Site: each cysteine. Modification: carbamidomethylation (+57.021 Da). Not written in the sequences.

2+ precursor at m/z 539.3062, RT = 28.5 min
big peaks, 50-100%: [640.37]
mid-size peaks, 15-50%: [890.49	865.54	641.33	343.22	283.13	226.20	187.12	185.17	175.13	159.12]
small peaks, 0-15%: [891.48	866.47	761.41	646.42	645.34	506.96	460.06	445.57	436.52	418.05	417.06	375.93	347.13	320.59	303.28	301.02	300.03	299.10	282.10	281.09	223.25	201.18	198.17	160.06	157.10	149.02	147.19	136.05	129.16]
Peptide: VIPQPAEPAR (0.90)
Modifications: none | Calculated monoisotopic mass: 1076.5978 Da | Intensity explained: 38% | Cleavages seen: 4 of 9 | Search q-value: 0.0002 | Source protein: Serine/threonine protein phosphatase PstP (MSMEG_0033, A0QNG5) | Precursor neutral mass: 1076.598 Da | Stretches of unproven order: V1-I2, P3-Q4, P5-E7, P8-A9
Interpreted peaks:
157.10: y1-H2O
175.13: y1
185.17: a2
282.10: a3
343.22: y3
375.93: y7-H2O 2+
640.37: y6
641.33: y6 M+1
865.54: y8
866.47: y8 M+1

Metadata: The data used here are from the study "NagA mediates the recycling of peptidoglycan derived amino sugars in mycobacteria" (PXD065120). The sample was prepared from Mycolicibacterium smegmatis. Proteolysis was carried out with trypsin. Tandem mass spectra were obtained on Orbitrap Fusion. MS2 resolution: low (0.5 m/z tolerance).